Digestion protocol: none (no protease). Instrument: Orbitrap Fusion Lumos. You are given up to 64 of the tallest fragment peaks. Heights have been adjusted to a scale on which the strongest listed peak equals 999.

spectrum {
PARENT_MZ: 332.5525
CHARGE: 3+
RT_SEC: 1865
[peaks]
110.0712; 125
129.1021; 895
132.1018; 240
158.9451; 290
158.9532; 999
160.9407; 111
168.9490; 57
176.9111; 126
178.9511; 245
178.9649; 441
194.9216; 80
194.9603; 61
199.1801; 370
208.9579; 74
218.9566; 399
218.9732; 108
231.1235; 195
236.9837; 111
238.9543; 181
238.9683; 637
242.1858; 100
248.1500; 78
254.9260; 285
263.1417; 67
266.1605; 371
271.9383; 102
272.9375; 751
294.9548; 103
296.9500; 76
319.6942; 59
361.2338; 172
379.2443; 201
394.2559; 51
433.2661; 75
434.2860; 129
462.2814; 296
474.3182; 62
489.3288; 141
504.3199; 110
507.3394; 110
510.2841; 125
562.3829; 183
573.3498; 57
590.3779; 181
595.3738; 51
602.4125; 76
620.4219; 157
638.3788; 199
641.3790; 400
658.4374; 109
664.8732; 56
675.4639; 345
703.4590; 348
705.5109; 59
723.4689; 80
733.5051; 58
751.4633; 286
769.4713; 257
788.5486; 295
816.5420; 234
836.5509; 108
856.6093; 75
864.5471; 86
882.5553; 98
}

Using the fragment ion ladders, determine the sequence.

Taking the precursor at m/z 332.5525 with its charge of 3+, we get a neutral mass of 994.636 Da.

Beginning at water plus a proton (19.018), read the y ions from the C-terminus:
y1 132.1018: +113.0840 = L/I
y2 263.1417: +131.0399 = M
y4 504.3199: +241.1782 = a gap that may be K + L/I (this step gives no order)
y5 641.3790: +137.0591 = H
y6 769.4713: +128.0923 = K
y7 882.5553: +113.0840 = L/I
Step from the last y ion to MH+: 113.09 = L/I

b series, N-terminal residue first, counted from a proton (1.007):
b ion 620.4219: +619.4146 = a gap, left open
b ion 733.5051: +113.0832 = L/I
b ion 864.5471: +131.0420 = M
Last b ion to whole peptide (MH+, less water): 113.09 = L/I

The complement of y 504.3199 lies 128.09 from b 620.4219: K

Assigned peptide LIKHKIML, theoretical mass 994.636 Da. The ladders do not distinguish L from I.

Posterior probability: 99%
Fragment matches: 110.0712 imm. H | 132.1018 y1 | 199.1801 a2 | 263.1417 y2 | 433.2661 y7-NH3++ | 474.3182 b4-H2O | 504.3199 y4 | 602.4125 b5-H2O | 620.4219 b5 | 641.3790 y5 | 705.5109 a6 | 733.5051 b6 | 769.4713 y6 | 836.5509 a7 | 864.5471 b7 | 882.5553 y7